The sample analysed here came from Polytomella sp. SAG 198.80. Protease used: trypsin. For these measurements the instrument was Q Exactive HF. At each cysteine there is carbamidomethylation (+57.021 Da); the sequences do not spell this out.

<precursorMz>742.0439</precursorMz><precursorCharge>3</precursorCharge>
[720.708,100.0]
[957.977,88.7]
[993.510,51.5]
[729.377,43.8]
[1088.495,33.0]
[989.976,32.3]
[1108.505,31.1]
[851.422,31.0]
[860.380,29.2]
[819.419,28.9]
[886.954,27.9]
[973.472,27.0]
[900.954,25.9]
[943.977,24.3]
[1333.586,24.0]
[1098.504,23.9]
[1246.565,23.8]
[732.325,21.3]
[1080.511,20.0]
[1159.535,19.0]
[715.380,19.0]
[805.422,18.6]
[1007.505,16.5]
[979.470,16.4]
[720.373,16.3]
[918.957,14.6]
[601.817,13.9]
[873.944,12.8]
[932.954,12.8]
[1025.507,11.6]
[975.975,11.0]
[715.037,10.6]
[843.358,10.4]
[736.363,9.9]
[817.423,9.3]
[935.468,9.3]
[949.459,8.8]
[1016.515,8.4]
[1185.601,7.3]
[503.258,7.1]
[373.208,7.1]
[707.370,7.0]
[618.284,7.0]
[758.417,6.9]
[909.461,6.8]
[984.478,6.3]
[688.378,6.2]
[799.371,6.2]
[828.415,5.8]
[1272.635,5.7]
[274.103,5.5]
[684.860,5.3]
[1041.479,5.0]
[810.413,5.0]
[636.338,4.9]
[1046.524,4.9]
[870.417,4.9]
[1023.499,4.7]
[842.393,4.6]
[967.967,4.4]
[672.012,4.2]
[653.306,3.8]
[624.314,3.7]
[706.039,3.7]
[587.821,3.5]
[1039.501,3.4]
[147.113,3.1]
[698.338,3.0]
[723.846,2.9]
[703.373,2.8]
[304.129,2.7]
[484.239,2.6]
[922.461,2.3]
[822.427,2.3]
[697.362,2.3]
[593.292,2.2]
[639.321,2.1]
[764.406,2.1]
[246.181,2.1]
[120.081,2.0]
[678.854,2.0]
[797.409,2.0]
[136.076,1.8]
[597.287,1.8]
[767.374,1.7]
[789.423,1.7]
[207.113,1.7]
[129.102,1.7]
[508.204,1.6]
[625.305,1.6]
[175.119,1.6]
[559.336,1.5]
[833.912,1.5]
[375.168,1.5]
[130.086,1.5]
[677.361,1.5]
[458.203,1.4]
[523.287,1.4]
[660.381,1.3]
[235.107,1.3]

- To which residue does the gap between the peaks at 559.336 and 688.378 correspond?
  A difference of 129.042 is observed; it matches glutamate (E), residue mass 129.043.

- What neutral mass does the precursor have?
  2223.110 Da, where the mass equals 3 times (m/z − 1.00728).

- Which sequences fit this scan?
  RGVVFEETQRPGTPM(+15.99)YNVK 99%

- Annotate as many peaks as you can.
  - 120.081: F immonium
- 129.102: y1-H2O+
- 130.086: y1-NH3+
- 136.076: Y immonium
- 147.113: y1+
- 246.181: y2+
- 523.287: y4+
- 559.336: b5+
- 601.817: b10++
- 660.381: a6+
- 678.854: b12++
- 688.378: b6+
- 703.373: y6-CH4SO+
- 720.373: b13-H2O++
- 720.708: p-CH4SO+++
- 729.377: b13++
- 736.363: p-NH3+++
- 767.374: y6+
- 789.423: a7+
- 817.423: b7+
- 851.422: b15++
- 932.954: b16++
- 989.976: b17++
- 1025.507: y18-H2O++
- 1039.501: b18++
- 1046.524: b9+
- 1185.601: b10-NH3+
Likely also present: FSSADLQNDNVDR [z=2] - y1+ 175.119, b2+ 235.107, y4+ 503.258, b5+ 508.204, y5+ 618.284, y6+ 732.325, y7+ 860.380, y8+ 973.472, y9+ 1088.495, y10+ 1159.535, y11+ 1246.565